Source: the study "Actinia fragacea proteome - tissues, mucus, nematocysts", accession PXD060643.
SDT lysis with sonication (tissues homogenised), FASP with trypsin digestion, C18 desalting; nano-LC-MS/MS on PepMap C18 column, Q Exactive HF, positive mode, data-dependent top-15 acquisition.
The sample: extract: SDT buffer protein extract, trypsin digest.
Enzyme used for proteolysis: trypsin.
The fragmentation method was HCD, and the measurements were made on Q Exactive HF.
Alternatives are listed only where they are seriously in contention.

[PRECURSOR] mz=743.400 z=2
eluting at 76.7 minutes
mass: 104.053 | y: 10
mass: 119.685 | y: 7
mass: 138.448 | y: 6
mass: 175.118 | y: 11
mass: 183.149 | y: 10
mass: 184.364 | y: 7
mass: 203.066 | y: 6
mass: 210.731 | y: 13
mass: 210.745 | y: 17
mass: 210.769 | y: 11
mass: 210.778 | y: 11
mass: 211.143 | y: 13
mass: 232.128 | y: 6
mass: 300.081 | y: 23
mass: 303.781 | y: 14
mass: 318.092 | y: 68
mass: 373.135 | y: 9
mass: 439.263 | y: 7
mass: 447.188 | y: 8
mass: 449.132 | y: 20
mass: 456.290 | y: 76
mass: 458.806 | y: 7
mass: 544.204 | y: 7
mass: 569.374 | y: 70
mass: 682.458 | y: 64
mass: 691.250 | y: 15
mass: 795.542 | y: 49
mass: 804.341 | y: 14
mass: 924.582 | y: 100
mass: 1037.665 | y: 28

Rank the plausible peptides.
DSDMLELLLPAIR (confidence 99%)

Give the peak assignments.
175.118	y1
456.290	y4
569.374	y5
682.458	y6
795.542	y7
924.582	y8
1037.665	y9
203.066	b2
318.092	b3
449.132	b4
804.341	b7
439.263	y4-NH3
300.081	b3-H2O
544.204	b5-H2O
183.149	internal LP-CO
211.143	internal LP
447.188	internal SDML
104.053	immonium M

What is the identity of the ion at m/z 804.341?
The ion b7 gives the peak at m/z 804.341; it corresponds to the first 7 residues (DSDMLEL), charge 1+.

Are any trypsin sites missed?
The peptide contains none.